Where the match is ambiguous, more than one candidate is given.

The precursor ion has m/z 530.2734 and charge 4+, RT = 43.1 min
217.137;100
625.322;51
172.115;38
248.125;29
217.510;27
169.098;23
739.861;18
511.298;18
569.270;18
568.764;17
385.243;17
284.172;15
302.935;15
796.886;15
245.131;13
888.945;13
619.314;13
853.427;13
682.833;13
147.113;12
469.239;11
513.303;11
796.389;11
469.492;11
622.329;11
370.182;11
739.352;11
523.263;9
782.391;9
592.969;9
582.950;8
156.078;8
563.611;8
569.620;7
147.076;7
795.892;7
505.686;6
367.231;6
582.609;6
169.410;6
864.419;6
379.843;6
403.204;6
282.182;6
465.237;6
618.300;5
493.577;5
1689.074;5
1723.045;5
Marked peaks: 147.11 = y1 | 284.17 = y2 | 511.30 = y5 | 739.86 = y13^2 | 493.58 = y13^3 | 796.89 = y14^2 | 853.43 = y15^2 | 888.95 = y16^2 | 592.97 = y16^3 | 625.32 = y17^3 | 469.24 = y17^4 | 245.13 = b2 | 622.33 = b6-H2O | 217.14 = a2 | 169.10 = int PA | 282.18 = int LPA | 469.49 = y17^4 M+1
Shortlist:
- MLPALNHDRTAC(cam)VQGGLHK (confidence 90%)
Backbone bonds with an ion: 8 of 18 | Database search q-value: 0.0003 | Organism: Homo sapiens | Measured neutral mass: 2117.064 Da

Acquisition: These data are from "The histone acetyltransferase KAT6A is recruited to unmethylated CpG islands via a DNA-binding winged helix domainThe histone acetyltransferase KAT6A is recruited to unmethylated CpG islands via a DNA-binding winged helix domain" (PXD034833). organism=Homo sapiens. Enzyme: trypsin. Which instrument and fragmentation? Q Exactive HF and HCD.